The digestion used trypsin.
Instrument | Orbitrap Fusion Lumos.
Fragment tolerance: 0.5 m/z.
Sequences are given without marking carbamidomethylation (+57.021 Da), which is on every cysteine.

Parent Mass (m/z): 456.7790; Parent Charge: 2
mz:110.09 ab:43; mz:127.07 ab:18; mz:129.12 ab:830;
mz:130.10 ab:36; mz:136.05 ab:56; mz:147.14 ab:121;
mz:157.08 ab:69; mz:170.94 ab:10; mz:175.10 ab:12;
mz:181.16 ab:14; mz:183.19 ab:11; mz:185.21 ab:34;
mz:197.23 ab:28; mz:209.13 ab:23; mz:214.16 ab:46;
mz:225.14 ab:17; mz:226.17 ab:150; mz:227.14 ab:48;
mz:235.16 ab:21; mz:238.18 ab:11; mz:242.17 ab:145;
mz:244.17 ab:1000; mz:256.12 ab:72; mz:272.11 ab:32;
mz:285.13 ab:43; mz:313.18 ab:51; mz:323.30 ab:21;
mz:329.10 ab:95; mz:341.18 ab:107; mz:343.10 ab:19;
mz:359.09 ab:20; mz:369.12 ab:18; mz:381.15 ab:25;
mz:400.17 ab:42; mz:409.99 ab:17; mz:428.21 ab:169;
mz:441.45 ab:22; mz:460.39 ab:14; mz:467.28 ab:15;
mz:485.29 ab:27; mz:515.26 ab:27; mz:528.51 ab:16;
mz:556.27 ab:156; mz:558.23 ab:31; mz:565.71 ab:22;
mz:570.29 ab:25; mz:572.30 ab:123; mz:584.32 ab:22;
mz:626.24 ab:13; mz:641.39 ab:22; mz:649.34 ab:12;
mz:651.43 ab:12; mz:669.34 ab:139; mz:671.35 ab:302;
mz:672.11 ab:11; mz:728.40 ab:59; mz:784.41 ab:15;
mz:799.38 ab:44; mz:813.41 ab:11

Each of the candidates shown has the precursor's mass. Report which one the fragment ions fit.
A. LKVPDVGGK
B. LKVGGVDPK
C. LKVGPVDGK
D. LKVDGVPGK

Chosen: B (LKVGGVDPK).

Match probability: 99%
Explained peaks:
129.12  y1-H2O+
147.14  y1+
214.16  a2+
226.17  y2-H2O+
242.17  b2+
244.17  y2+
313.18  a3+
323.30  b3-H2O+
341.18  b3+ or y3-H2O+
381.15  b4-NH3+
515.26  y5+
572.30  y6+
641.39  a7+
669.34  b7+
671.35  y7+
799.38  y8+